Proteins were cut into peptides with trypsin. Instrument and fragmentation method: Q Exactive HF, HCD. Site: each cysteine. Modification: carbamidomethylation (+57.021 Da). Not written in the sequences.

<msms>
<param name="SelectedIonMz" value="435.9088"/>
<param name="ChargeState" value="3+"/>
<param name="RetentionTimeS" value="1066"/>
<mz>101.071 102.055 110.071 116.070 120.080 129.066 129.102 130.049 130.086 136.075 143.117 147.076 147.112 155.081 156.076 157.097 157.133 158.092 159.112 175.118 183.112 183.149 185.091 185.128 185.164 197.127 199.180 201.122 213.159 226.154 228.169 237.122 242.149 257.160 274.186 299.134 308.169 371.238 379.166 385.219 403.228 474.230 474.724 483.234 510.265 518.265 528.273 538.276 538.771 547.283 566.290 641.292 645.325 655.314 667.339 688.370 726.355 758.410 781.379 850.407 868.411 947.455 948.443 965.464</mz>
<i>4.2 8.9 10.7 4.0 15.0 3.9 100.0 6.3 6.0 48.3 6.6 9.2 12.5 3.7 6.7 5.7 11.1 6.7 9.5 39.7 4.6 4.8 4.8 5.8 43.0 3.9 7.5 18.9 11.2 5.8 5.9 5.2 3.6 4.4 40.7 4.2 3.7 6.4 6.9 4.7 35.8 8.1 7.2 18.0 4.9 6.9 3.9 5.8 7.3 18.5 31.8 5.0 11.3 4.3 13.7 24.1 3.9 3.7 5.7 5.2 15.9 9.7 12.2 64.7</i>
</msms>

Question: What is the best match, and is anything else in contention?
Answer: {"IVKPSNTYEVR": "confident"}

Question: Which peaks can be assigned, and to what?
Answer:
m/z 102.055: imm(E)
m/z 136.075: imm(Y)
m/z 157.097: PS-CO internal
m/z 158.092: y1-NH3
m/z 175.118: y1
m/z 185.091: PS internal
m/z 185.164: a2
m/z 213.159: b2
m/z 226.154: KP internal
m/z 228.169: VK internal
m/z 257.160: y2-NH3
m/z 274.186: y2
m/z 299.134: PSN internal
m/z 385.219: y3-H2O
m/z 403.228: y3
m/z 474.230: y8-H2O²⁺
m/z 474.724: y8-NH3²⁺
m/z 483.234: y8²⁺
m/z 538.276: y9-H2O²⁺
m/z 538.771: y9-NH3²⁺
m/z 547.283: y9²⁺
m/z 566.290: y4
m/z 667.339: y5
m/z 781.379: y6
m/z 850.407: y7-H2O
m/z 868.411: y7
m/z 947.455: y8-H2O
m/z 948.443: y8-NH3
m/z 965.464: y8

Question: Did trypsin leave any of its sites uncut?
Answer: None.

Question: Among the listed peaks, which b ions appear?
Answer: b2.

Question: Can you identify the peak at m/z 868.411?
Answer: m/z 868.411 is labelled y7, which refers to the last 7 residues (SNTYEVR), charge 1+.